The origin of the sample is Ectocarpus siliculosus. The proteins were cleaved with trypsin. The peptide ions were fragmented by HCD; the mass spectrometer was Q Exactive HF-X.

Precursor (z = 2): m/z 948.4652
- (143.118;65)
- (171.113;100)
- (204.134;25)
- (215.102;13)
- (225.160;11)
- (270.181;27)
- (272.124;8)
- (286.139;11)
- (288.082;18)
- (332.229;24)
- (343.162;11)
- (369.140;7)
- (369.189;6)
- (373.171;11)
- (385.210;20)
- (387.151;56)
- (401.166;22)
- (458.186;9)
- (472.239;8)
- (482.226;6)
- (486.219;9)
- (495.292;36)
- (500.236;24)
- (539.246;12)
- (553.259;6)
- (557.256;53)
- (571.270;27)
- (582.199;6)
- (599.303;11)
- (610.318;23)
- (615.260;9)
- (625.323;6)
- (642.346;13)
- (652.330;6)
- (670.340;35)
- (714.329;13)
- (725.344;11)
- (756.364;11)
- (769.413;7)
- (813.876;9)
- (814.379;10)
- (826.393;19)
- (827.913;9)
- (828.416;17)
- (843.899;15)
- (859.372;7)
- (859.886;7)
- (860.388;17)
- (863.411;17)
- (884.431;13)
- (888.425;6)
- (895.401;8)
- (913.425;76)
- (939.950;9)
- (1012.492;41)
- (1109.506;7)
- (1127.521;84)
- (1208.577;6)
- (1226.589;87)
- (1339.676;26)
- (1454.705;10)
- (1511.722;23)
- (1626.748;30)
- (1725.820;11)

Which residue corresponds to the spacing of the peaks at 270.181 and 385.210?
The observed gap, 115.029, agrees with the residue mass of aspartate (D), 115.027.

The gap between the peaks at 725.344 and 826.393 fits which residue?
Observed difference: 101.049. Matching residue: threonine (T). Residue mass: 101.048.

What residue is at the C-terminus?
Lysine, written K.

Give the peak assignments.
143.118  a2
171.113  b2
204.134  y2
215.102  int VD
270.181  b3
272.124  int VDG
286.139  int GDI
288.082  int DGD
332.229  y3
385.210  b4
387.151  int VDGD
401.166  int DGDI
495.292  y4
539.246  b6-H2O
557.256  b6
610.318  y5
642.346  a7
652.330  b7-H2O
670.340  b7
725.344  y6
756.364  y14++
769.413  b8
813.876  y15++
814.379  y15++ iso1
826.393  y7
863.411  y16++
884.431  b9
913.425  y8
939.950  p-NH3++
1012.492  y9
1109.506  y10-H2O
1127.521  y10
1208.577  y11-H2O
1226.589  y11
1339.676  y12
1454.705  y13
1511.722  y14
1626.748  y15
1725.820  y16

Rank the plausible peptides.
AVVDGDIVDVSTDDYKGK [99%]

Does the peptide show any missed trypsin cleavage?
It contains 1, located after K16.

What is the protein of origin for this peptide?
thioredoxin-dependent peroxiredoxin (PRX2, D7G6K3), residues 87 to 104.

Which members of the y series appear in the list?
y2, y3, y4, y5, y6, y7, y8, y9, y10, y11, y12, y13, y14, y15 and y16.

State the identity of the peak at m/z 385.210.
The m/z 385.210 peak is b4, meaning the first 4 residues (AVVD), charge 1+.